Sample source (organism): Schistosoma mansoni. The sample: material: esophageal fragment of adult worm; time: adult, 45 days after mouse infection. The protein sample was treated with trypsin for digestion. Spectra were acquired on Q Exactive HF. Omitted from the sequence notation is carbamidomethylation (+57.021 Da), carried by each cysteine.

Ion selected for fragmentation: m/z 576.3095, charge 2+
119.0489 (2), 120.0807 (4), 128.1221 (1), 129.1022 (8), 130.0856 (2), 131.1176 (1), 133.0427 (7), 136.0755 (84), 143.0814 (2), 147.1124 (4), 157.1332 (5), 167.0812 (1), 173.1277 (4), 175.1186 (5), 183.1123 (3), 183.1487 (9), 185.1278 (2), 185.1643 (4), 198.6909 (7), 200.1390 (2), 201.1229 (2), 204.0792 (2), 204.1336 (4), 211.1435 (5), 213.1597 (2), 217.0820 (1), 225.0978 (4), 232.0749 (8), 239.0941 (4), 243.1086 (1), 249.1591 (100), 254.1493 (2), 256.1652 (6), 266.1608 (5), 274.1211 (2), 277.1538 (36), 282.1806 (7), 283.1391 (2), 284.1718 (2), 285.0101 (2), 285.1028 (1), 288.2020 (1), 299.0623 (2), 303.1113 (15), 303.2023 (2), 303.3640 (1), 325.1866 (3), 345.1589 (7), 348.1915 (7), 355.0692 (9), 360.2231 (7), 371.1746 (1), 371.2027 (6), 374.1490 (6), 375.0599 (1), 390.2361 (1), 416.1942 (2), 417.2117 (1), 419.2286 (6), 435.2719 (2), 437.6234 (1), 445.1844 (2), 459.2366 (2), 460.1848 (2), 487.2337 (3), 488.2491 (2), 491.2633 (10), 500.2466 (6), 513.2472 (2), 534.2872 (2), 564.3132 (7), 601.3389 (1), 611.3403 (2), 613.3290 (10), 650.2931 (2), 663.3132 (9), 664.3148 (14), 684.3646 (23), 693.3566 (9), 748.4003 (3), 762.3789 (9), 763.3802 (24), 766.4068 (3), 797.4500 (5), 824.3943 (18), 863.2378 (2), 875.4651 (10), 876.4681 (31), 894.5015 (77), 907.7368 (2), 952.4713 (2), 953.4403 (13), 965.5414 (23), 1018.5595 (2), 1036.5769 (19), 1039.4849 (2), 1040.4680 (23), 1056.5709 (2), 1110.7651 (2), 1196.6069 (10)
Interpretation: YIIVGDMGVGK
Est. probability: 99%
Modified residues: none
Molecular formula: C52H86N12O15S
Precursor mass error: -1.0 ppm
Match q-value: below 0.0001
Neutral mass: 1150.604 Da
Residues the ladder does not order: Y1-I2, G5-D6
Peak identities: y1-H2O = 129.1022 | y1-NH3 = 130.0856 | immonium Y = 136.0755 | y1 = 147.1124 | y2 = 204.1336 | a2 = 249.1591 | b2 = 277.1538 | y3 = 303.2023 | int. MGVG = 345.1589 | y4 = 360.2231 | b3 = 390.2361 | y5 = 491.2633 | y7 = 663.3132 | y8 = 762.3789 | y9 = 875.4651